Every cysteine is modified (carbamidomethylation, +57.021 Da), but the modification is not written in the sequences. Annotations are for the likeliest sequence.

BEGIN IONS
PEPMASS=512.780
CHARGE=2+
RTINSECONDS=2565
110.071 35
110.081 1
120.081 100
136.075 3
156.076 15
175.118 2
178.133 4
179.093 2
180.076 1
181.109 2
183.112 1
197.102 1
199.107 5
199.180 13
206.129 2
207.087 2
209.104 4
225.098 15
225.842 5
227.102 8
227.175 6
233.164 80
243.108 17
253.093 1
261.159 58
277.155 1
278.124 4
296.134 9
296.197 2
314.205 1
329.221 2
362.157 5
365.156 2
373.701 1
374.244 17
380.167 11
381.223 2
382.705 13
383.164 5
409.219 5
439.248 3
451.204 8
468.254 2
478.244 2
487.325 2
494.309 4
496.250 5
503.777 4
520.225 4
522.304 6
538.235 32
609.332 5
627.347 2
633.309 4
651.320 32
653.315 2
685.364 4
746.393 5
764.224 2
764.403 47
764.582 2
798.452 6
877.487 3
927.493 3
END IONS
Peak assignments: y1 +H 156.08 | y2 +S 243.11 | y3 +H 380.17 | y4 +A 451.20 | y5 +S 538.24 | y6 +L 651.32 | y7 +L 764.40 | y7²⁺ 382.71 | y8 +L 877.49 | y8²⁺ 439.25 | b2 +FL 261.16 | b3 +L 374.24 | b4 +L 487.33 | y2-H2O 225.10 | y3-H2O 362.16 | y5-H2O 520.23 | y6-H2O 633.31 | y7-H2O 746.39 | y7-H2O²⁺ 373.70 | a2 233.16 | prec-H2O²⁺ 503.78 | internal AH-CO 181.11 | internal LL-CO 199.18 | internal AH 209.10 | internal LL 227.18 | internal SAH-H2O 278.12 | internal SAH 296.13 | internal LLS-H2O 296.20 | internal LLS 314.21 | internal SAHS 383.16 | internal LSAH 409.22 | immonium H 110.07 | immonium F 120.08
Sequences that fit:
1) FLLLSAHSH 99%
PTMs: none
Formula: C48H73N13O12
Calculated monoisotopic mass: 1023.5502 Da
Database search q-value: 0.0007
Protein: AT-rich interactive domain-containing protein 2 (ARID2, Q68CP9)
Residues: 315-323
Protein's organism: Homo sapiens
Measured neutral mass: 1023.545 Da
Specificity: one end was not made by the enzyme

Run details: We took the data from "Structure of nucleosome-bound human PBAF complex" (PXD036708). The sample originates from Homo sapiens. Conditions of this sample: strain: Expi293F; material: purified recombinant PBAF complex bound to acetylated nucleosome; treatment: DSS cross-linking with ADP-BeF3. Enzymatic digestion was performed using trypsin. MS2 spectra: HCD, acquired on Q Exactive.